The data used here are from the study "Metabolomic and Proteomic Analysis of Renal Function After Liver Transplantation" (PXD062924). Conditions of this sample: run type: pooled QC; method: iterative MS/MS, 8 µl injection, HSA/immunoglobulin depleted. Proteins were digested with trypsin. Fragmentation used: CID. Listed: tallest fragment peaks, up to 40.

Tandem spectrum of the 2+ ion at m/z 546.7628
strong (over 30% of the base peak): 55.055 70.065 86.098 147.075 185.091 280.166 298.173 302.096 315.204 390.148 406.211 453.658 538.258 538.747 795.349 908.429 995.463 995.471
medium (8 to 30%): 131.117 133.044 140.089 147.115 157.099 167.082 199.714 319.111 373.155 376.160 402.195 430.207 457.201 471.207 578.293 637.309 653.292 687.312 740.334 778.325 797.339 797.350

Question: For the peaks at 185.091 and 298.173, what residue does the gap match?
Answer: Difference 113.082, in line with leucine or isoleucine (L/I) (residue mass 113.084).

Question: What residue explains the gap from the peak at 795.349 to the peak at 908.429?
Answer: With a residue mass of 113.084, leucine or isoleucine (L/I) matches the gap of 113.080.

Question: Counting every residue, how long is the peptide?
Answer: The peptide is 10 residues long.

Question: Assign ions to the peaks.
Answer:
  147.115 y1 +K
  406.211 y3 +VC[+57.0215]
  578.293 y5 +TA
  795.349 y7 +C[+57.0215]G
  908.429 y8 +I
  995.463 y9 +S
  185.091 b2 +PS
  298.173 b3 +I
  687.312 b7
  778.325 y7-NH3
  167.082 b2-H2O
  280.166 b3-H2O
  157.099 a2
  70.065 immonium P
  86.098 immonium L/I
  133.044 immonium C(cam)

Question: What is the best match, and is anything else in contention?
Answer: PSIC[+57.0215]GTAVC[+57.0215]K (prob. 99%)

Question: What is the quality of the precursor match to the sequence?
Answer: Calc. m/z 546.7625, error +0.6 ppm.